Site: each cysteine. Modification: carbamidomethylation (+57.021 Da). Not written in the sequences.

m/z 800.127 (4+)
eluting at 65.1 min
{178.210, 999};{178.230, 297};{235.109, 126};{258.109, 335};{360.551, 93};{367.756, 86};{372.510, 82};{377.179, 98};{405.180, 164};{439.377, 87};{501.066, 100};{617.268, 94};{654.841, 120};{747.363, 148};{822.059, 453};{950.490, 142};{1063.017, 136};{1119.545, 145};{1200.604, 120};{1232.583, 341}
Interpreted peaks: none made
Interpretation: unassigned
Precursor neutral mass: 3196.479 Da

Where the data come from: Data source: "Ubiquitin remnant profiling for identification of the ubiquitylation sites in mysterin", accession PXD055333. The sample was taken from Homo sapiens. Conditions of this sample: strain: HEK293T; material: cells; genotype: mysterin ATPase mutant (K2426A/K2775A) overexpression; extract: K-ε-GG ubiquitin remnant peptide enrichment. Proteins were digested with trypsin. Data were collected with HCD fragmentation on Orbitrap Fusion Lumos.